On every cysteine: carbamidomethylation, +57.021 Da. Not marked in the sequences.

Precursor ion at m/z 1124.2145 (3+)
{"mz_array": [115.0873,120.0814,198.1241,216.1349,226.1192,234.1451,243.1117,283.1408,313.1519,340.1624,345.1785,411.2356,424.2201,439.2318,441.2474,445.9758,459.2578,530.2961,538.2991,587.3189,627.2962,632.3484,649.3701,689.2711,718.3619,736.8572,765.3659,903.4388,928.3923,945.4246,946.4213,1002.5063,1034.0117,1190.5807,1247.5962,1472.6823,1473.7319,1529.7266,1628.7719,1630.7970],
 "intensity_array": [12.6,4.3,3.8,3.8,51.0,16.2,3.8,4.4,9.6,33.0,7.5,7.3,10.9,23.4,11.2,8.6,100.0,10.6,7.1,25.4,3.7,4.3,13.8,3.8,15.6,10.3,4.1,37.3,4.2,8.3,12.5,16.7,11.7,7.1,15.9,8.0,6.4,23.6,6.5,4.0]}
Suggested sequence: GFMGNAQTGVMPLPQNVVGPQGGMVGQMGAPQSK
Est. probability: 90%
Formula: C143H232N42O44S4
Calculated mass: 3369.6090 Da
Explained intensity: 89%
Cleavages seen: 14 of 33
Protein's organism: Homo sapiens
Neutral mass: 3369.622 Da
Peak identities:
120.08 → imm(F)
198.12 → internal PQ-CO
216.13 → y_2-H2O
226.12 → internal PQ
234.15 → y_2
243.11 → internal QN
283.14 → internal GPQ
313.15 → internal PQS
340.16 → internal PQN
345.18 → y_3-NH3
439.23 → internal PQNV
441.25 → y_4-H2O
459.26 → y_4
530.30 → y_5
538.30 → internal PQNVV
587.32 → y_6
649.37 → internal PLPQNV
689.27 → b_7-NH3
718.36 → y_7
736.86 → y_15++
765.37 → y_16++
903.44 → y_9
945.42 → b_10-H2O
946.42 → b_10-NH3
1002.51 → y_10
1034.01 → y_21++
1190.58 → y_12
1247.60 → y_13
1472.68 → y_15
1529.73 → b_15
1628.77 → y_17

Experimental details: The sample material stems from Homo sapiens. Fragmentation method: HCD.